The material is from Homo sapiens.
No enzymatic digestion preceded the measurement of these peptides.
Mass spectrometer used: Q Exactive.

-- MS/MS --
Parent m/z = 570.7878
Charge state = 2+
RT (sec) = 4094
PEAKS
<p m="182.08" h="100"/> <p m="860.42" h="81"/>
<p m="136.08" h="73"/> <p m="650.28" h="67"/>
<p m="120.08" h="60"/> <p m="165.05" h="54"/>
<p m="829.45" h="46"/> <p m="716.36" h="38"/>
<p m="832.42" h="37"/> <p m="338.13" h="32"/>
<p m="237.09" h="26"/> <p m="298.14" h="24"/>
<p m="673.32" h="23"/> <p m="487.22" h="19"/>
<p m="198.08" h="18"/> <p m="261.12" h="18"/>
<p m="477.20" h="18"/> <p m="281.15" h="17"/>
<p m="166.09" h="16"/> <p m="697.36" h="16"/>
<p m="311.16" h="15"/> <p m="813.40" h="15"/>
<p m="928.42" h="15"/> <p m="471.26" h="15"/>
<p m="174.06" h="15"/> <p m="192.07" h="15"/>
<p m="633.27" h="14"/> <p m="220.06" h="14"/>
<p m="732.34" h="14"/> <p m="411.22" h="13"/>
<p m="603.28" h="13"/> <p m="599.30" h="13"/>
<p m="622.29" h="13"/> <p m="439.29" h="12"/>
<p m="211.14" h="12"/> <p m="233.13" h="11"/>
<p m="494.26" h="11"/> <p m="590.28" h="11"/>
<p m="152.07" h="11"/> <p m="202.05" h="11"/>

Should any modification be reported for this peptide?
No reportable modification.

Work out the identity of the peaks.
y1 +Y = 182.08 | y2 +V = 281.15 | b2 +YP = 261.12 | b4 +EP = 487.22 | b5 +Y = 650.28 | b7 +PL = 860.42 | a2 = 233.13 | a5 = 622.29 | a7 = 832.42 | PYPL internal = 471.26 | PEPYPL internal = 697.36 | immonium Y = 136.08

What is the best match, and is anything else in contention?
YPEPYPLVY (confident)

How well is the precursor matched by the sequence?
Theoretical m/z 570.7842; mass error +6.2 ppm.

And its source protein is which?
Zinc finger and BTB domain-containing protein 4 (ZBTB4, Q9P1Z0), residues 918 to 926.